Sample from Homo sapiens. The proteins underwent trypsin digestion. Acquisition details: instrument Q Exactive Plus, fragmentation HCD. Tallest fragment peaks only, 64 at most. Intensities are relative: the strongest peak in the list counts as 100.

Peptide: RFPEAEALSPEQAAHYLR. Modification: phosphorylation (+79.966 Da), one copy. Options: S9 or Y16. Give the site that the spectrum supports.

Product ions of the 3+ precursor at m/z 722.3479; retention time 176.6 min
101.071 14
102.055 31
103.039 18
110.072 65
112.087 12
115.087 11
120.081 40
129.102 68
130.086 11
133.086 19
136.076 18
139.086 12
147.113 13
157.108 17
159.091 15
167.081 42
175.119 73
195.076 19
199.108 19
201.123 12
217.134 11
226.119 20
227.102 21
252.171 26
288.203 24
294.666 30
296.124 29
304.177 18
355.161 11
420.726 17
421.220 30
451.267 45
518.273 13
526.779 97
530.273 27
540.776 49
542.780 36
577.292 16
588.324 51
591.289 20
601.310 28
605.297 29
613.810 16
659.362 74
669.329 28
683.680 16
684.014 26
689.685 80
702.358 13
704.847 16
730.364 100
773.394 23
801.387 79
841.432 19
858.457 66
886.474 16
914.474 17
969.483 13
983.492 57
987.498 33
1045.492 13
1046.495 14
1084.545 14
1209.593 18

It sits on S9: RFPEAEALS[Phospho]PEQAAHYLR. y4 at 588.324, y5 at 659.362 and y7 at 858.457: consistent with S9, not with Y16.

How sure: 0.99
Matched peaks:
m/z 689.685: prec-H3PO4^3
m/z 801.387: b7
m/z 659.362: y5
m/z 175.119: y1
m/z 858.457: y7
m/z 110.072: immonium H
m/z 983.492: b9-H3PO4
m/z 588.324: y4
m/z 540.776: b10-H3PO4^2
m/z 451.267: y3
m/z 120.081: immonium F
m/z 542.780: y9^2
m/z 987.498: y8
m/z 102.055: immonium E
m/z 421.220: y7-NH3^2
m/z 294.666: y4^2
m/z 605.297: b11-H3PO4^2
m/z 669.329: b12-H3PO4^2
m/z 601.310: b5
m/z 530.273: b4
m/z 288.203: y2
m/z 773.394: a7
m/z 227.102: internal-PE
m/z 841.432: y7-NH3
m/z 199.108: internal-PE-CO
m/z 304.177: b2
m/z 1209.593: b11-H3PO4
m/z 136.076: immonium Y
m/z 157.108: y1-H2O
m/z 914.474: b8
m/z 704.847: b13-H3PO4^2
m/z 577.292: y10-H3PO4^2
m/z 886.474: a8
m/z 1084.545: y9
m/z 101.071: immonium Q
m/z 969.483: y8-H2O
m/z 112.087: immonium R-NH3
m/z 355.161: internal-PEQ